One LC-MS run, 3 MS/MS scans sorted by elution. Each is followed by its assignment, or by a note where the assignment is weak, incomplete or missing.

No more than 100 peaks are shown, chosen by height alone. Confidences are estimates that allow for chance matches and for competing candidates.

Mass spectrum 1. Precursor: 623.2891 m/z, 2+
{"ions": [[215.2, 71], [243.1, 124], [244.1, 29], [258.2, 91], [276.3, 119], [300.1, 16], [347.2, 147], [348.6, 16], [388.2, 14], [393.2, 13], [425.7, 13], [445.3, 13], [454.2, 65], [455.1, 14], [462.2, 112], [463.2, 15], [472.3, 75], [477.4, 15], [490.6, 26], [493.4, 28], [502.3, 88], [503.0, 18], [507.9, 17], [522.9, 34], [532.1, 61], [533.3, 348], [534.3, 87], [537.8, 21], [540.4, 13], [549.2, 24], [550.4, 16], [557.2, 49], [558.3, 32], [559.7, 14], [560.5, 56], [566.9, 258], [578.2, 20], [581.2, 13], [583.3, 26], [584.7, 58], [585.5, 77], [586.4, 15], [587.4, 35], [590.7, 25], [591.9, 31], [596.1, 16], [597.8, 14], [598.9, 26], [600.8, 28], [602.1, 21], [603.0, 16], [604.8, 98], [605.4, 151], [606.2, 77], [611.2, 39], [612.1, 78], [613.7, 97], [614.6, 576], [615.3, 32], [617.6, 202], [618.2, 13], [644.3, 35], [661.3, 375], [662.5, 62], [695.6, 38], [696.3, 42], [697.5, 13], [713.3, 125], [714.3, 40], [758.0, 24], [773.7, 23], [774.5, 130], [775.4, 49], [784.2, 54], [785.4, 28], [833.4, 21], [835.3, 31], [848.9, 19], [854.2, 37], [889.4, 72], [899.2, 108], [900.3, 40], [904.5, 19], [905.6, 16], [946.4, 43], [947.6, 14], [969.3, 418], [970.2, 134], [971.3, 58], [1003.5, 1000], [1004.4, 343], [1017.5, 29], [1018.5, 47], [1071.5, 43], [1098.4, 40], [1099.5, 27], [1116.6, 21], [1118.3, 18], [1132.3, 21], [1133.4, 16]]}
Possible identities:
1) IEGGDLQAN(+0.98)GDR | 98%
Mods: deamidation on N9
Monoisotopic mass: 1244.5633 Da
Protein's organism: Butyrivibrio fibrisolvens
Residues whose order the peaks leave open: G10-D11
Explained peaks:
1003.5,y10+
614.6,precursor-H2O++
661.3,y6+
533.3,y5+
1004.4,y10+ isotope
566.9,y11++
347.2,y3+
774.5,y7+
713.3,b7+
243.1,b2+
462.2,y4+
502.3,y10++
534.3,y5+ isotope
472.3,b5+
889.4,y8+
215.2,a2+
454.2,b5-H2O+
662.5,y6+ isotope
775.4,y7+ isotope
946.4,y9+
1071.5,b11+
696.3,b7-NH3+
714.3,b7+ isotope
644.3,y6-NH3+
463.2,y4+ isotope
455.1,b5-H2O+ isotope
697.5,b7-NH3+ isotope

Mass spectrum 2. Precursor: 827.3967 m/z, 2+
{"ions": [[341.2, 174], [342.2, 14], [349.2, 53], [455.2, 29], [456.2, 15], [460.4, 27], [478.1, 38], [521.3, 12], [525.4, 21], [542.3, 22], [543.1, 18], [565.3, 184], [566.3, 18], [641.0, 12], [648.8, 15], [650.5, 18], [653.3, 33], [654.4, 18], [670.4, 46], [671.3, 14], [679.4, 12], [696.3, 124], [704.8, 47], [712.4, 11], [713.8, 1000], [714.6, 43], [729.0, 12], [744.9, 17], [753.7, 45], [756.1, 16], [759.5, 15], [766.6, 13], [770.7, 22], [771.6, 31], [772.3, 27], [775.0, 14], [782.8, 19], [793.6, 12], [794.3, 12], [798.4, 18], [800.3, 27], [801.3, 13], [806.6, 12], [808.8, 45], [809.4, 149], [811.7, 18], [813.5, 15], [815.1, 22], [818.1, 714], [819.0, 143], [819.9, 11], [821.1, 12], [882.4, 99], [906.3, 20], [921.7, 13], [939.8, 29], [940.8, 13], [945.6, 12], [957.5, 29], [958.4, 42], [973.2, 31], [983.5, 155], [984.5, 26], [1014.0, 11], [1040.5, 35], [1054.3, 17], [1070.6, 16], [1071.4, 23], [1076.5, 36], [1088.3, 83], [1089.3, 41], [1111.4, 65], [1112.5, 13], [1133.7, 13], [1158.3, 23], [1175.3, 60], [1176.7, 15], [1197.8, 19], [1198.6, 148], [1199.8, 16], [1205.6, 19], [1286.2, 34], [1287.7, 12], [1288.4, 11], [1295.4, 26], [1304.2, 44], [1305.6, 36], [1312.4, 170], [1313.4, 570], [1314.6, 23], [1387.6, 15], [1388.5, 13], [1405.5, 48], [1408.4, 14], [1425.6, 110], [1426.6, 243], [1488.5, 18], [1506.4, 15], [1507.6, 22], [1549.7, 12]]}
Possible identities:
1) NIIN(+0.98)SQTWMSETTK | 45%
2) NIINSQTWMSETTK at M+1 | 45%
3) N(+0.98)IINSQTWMSETTK | 5%
Protein's organism: Butyrivibrio fibrisolvens
Explained peaks for the leading candidate:
713.8,y12++
818.1,precursor-H2O++
1313.4,y11+
1426.6,y12+
565.3,y5+
341.2,b3+
983.5,y8+
1198.6,y10+
696.3,y6+
882.4,y7+
1111.4,y9+
349.2,y3+
704.8,y12-H2O++
958.4,b8+
1305.6,b11+
653.3,b6-H2O+
460.4,y4-H2O+
772.3,b7+
984.5,y8+ isotope
1314.6,y11+ isotope
1071.4,b9-H2O+
1507.6,b13+
525.4,b5-H2O+
566.3,y5+ isotope
1112.5,y9+ isotope

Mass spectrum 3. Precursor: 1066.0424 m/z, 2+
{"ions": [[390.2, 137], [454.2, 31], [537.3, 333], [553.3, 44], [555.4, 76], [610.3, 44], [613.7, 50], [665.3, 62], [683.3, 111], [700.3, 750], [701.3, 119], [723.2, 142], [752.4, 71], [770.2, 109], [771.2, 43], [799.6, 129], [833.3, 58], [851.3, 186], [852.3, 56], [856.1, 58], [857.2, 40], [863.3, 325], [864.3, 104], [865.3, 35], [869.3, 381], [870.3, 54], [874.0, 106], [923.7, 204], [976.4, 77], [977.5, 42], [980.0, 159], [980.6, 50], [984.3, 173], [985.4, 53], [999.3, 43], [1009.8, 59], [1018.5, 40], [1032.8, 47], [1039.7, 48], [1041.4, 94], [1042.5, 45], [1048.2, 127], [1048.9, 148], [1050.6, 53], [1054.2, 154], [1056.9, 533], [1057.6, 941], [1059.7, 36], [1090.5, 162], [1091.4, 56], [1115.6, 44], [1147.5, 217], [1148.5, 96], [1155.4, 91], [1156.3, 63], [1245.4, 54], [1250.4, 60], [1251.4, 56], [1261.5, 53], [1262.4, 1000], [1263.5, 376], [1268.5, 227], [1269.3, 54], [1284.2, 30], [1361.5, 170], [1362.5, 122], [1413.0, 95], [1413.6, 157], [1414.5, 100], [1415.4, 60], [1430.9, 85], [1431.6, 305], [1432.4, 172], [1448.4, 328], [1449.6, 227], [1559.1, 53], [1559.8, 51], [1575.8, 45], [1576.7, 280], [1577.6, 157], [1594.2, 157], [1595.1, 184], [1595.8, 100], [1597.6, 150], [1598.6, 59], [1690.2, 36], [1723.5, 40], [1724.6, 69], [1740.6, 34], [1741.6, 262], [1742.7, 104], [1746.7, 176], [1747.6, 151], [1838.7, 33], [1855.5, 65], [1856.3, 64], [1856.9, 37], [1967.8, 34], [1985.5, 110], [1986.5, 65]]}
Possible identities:
1) TALVGLQSVN(+0.98)GNLYYFNEK | 98%
Mods: deamidation on N10
Monoisotopic mass: 2130.0633 Da
Protein's organism: Butyrivibrio fibrisolvens
Residues whose order the peaks leave open: T1-A2, G5-L6, Y15-F16, N17-K19
Explained peaks:
1262.4,y10+
700.3,y5+
1056.9,precursor-H2O++
869.3,b9+
1263.5,y10+ isotope
537.3,y4+ or b6-H2O+
1448.4,y12+
863.3,y6+
1431.6,b14+
1576.7,y13+
1741.6,b16+
1449.6,y12+ isotope
1268.5,b13+
1147.5,y9+
923.7,y16++
851.3,b9-H2O+
1746.7,y15+
984.3,b10+
1432.4,b14+ isotope
1361.5,y11+
1090.5,y8+
980.0,y17++
1413.6,b14-H2O+
1747.6,y15+ isotope
390.2,y3+
1362.5,y11+ isotope
701.3,y5+ isotope
683.3,b7+
770.2,b8+
874.0,y15++
1742.7,b16+ isotope
864.3,y6+ isotope
1414.5,b14-H2O+ isotope
1148.5,y9+ isotope
1041.4,b11+
1155.4,b12+
976.4,y7+
555.4,b6+
752.4,b8-H2O+
1724.6,b16-NH3+
1156.3,b12+ isotope
665.3,b7-H2O+
1091.4,y8+ isotope
1245.4,y10-NH3+
870.3,b9+ isotope
1269.3,b13+ isotope
985.4,b10+ isotope
1042.5,b11+ isotope
771.2,b8+ isotope
977.5,y7+ isotope
1967.8,b18-NH3+
1838.7,b17-NH3+

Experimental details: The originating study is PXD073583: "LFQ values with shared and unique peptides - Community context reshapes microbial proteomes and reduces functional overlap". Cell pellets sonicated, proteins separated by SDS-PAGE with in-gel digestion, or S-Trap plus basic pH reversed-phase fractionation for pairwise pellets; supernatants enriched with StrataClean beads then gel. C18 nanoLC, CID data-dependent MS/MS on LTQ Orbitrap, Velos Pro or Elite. Recorded for this sample: medium: YCFA medium. Digested with trypsin. Fragmentation method: CID. Low-resolution MS/MS; allow 0.5 m/z on fragment masses.